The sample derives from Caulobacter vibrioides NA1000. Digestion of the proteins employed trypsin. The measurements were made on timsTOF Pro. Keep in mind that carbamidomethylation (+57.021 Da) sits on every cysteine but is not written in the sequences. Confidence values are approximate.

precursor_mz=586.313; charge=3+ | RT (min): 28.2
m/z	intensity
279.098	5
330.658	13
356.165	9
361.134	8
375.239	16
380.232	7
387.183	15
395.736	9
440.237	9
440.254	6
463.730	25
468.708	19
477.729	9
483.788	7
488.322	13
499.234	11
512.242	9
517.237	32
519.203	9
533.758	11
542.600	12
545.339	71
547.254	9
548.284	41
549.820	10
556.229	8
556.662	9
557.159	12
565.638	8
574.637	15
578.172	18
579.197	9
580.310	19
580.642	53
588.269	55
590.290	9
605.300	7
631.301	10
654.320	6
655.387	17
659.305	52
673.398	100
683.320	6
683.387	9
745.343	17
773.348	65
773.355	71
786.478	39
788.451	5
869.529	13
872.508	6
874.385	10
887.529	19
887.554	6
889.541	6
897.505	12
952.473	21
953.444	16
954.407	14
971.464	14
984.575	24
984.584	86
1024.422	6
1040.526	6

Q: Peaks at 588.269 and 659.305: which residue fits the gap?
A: A difference of 71.036 is observed; it matches alanine (A), residue mass 71.037.

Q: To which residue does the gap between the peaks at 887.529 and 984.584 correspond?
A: It works out to 97.055, which fits proline (P) (residue mass 97.053).

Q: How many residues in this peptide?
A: It has 17 residues.

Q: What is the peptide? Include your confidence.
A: RTGSDAANPTIQGLSLR (0.99)

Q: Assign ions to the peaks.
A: 361.134 (internal TGSD), 375.239 (y3), 387.183 (b8++), 440.254 (internal PTIQ), 483.788 (y9-H2O++), 488.322 (y4), 499.234 (b5-H2O), 517.237 (b5), 533.758 (b11-H2O++), 545.339 (y5), 549.820 (y10++), 580.310 (p-H2O+++), 580.642 (p-NH3+++), 588.269 (b6), 655.387 (y6-H2O), 659.305 (b7), 673.398 (y6), 773.355 (b8), 786.478 (y7), 869.529 (y8-H2O), 887.529 (y8), 953.444 (b10-H2O), 971.464 (b10), 984.584 (y9)

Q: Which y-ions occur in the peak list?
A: y3, y4, y5, y6, y7, y8, y9 and y10.

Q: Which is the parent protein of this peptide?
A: Iron-regulated outer membrane virulence protein (CCNA_01196, A0A0H3C8V7), residues 60 to 76.